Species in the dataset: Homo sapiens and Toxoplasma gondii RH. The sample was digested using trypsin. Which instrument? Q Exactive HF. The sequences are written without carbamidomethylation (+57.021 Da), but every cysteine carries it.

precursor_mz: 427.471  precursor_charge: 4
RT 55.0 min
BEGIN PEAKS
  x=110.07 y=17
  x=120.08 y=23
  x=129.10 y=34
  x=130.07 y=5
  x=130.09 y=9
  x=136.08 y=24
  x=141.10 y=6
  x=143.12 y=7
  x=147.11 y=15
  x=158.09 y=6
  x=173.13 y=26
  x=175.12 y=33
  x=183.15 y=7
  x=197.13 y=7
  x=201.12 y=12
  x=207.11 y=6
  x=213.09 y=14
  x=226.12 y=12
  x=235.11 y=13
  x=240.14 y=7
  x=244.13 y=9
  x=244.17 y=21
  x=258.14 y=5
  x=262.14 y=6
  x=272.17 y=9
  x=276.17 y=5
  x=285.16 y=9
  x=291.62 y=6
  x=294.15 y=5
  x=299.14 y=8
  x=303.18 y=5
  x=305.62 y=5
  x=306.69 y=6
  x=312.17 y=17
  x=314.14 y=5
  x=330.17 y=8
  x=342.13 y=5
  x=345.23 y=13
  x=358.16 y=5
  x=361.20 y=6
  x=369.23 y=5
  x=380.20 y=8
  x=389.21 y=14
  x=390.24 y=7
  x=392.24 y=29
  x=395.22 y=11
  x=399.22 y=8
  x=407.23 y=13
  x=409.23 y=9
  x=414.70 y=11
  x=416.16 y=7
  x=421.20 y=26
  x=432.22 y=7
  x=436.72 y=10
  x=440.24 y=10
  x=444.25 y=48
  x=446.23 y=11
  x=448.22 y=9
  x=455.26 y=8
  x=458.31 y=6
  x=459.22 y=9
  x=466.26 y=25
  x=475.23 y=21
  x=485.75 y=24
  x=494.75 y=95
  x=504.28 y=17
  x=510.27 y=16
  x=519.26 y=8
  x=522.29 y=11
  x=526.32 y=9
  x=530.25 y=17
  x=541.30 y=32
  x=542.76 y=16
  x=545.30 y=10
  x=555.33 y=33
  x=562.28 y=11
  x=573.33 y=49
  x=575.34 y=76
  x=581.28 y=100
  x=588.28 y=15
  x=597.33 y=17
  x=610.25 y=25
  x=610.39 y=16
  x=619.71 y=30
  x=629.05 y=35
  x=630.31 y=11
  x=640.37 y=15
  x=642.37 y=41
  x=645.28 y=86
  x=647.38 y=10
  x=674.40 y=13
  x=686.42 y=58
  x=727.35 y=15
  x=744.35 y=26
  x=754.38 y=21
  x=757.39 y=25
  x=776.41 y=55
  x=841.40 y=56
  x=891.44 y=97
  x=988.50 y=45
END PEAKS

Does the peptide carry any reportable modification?
No, none.

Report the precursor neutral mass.
Computed: 1705.855 Da. Method: (m/z − 1.00728) × 4.

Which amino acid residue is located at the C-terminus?
K = lysine.

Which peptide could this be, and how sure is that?
LGNFSSIPDEEKKDK, probability 99%

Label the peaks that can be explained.
120.08 F immonium, 129.10 y1-H2O+, 130.09 y1-NH3+, 143.12 a2+, 147.11 y1+, 244.13 y2-H2O+, 262.14 y2+, 285.16 b3+, 330.17 y8+++, 342.13 PDE internal, 380.20 y6-NH3++, 390.24 y3+, 432.22 b4+, 446.23 y7++, 485.75 y8-H2O++, 494.75 y8++, 519.26 b5+, 588.28 b6-H2O+, 647.38 y5+, 776.41 y6+, 891.44 y7+, 988.50 y8+

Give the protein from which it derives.
Putative transmembrane protein (BN1205_073580, B9PKK5, Toxoplasma gondii), residues 99 to 113.